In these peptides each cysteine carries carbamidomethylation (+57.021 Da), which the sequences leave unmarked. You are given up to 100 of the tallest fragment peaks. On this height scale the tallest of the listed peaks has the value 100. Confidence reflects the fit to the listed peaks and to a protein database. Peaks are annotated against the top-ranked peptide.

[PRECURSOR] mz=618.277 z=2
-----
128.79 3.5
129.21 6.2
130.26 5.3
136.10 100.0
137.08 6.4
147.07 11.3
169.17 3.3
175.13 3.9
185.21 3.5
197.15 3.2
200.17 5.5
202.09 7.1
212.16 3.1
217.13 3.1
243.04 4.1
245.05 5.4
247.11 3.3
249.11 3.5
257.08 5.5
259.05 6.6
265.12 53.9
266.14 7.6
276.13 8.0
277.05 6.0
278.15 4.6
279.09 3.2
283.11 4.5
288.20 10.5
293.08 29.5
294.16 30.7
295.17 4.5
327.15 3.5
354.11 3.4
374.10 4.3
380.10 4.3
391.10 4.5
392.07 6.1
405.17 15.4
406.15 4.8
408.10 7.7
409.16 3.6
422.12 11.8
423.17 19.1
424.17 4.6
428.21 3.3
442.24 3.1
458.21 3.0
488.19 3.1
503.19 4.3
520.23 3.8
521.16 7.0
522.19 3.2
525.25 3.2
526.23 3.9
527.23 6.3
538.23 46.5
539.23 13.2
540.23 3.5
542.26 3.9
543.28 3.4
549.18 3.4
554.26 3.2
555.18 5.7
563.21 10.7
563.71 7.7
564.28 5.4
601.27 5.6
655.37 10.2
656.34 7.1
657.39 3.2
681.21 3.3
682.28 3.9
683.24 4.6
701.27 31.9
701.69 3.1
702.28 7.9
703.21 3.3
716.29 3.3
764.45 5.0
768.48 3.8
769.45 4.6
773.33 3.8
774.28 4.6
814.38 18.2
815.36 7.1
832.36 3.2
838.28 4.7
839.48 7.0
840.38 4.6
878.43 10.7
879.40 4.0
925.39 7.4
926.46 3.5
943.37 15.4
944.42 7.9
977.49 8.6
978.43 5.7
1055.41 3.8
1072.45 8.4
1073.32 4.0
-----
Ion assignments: 147.07 (y1 +K) | 294.16 (y2 +F) | 423.17 (y3 +E) | 538.23 (y4 +N(deam)) | 701.27 (y5 +Y) | 814.38 (y6 +L) | 943.37 (y7 +E) | 1072.45 (y8 +E) | 293.08 (b2 +YE) | 422.12 (b3 +E) | 405.17 (y3-18) | 520.23 (y4-18) | 521.16 (y4-17) | 683.24 (y5-18) | 1055.41 (y8-17) | 265.12 (a2) | 424.17 (y3+i) | 522.19 (y4-17+i) | 539.23 (y4+i) | 815.36 (y6+i) | 944.42 (y7+i) | 1073.32 (y8+i)
Putative peptide: YEELYN(deam)EFK
Probability correct: 0.98
Formula: C58H78N10O20
Monoisotopic mass: 1234.5394 Da
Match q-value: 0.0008
From protein: Glutathione-dependent peroxiredoxin (Tery_0162, Q11A18)
Protein positions: 63-71
Organism: Trichodesmium erythraeum
Neutral mass: 1234.539 Da

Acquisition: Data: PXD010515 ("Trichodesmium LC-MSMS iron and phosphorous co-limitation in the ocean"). Sample origin: Trichodesmium erythraeum IMS101. Sample details: strain: IMS101. Protease for the digest: trypsin. The experiment used Orbitrap Fusion as its mass spectrometer. The fragment scans are low resolution (about ±0.5 m/z).